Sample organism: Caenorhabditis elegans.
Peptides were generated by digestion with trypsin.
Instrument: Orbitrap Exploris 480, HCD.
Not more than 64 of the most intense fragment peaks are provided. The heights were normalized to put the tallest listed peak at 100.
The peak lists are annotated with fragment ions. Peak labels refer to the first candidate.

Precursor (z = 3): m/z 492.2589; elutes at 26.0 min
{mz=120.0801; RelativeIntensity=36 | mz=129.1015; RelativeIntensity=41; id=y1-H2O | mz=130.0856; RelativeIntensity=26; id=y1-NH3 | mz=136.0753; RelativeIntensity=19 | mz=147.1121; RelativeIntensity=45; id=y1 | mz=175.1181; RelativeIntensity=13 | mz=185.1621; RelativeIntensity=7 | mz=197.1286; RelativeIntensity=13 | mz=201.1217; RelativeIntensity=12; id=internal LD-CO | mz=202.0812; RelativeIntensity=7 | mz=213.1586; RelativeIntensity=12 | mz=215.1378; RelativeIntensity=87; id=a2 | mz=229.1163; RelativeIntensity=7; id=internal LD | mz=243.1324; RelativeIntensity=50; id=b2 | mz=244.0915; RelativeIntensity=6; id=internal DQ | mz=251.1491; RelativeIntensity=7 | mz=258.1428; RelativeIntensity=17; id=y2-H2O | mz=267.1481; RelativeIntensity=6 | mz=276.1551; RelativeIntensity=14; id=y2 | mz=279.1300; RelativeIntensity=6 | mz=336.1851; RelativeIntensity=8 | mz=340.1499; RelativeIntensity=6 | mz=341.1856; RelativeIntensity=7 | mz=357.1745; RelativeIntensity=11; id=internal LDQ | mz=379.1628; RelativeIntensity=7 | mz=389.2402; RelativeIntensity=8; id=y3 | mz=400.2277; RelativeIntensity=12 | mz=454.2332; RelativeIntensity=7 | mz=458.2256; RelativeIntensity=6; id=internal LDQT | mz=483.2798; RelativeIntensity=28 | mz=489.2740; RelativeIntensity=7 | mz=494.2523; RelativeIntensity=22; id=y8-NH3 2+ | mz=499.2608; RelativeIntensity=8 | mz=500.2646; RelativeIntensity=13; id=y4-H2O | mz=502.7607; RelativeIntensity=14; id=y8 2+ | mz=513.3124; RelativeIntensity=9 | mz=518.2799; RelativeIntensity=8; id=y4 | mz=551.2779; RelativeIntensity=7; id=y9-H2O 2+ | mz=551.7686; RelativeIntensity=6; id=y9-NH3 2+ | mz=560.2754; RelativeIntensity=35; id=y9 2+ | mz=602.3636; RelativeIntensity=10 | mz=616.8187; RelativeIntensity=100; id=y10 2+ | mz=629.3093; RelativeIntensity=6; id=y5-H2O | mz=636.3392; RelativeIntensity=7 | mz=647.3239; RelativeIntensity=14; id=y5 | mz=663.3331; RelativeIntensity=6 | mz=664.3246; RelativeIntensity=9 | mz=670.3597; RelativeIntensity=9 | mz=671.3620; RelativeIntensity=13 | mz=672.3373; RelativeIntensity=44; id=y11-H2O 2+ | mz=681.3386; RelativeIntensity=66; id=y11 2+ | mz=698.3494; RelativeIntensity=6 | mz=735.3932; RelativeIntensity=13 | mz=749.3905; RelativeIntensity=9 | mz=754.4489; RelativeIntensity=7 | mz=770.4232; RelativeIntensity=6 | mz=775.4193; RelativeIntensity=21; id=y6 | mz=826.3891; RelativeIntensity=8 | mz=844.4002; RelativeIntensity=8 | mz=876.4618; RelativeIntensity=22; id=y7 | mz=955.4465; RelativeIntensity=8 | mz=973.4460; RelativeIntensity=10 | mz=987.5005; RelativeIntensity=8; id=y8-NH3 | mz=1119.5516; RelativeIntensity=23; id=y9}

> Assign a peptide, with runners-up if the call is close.
IELDQTKEELEK, 99%

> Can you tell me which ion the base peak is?
The peak at m/z 616.8187 comes from y10 2+, that is, the last 10 residues (LDQTKEELEK), charge 2+.

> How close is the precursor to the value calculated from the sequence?
Since the calculated m/z is 492.2594, the error works out to -0.9 ppm.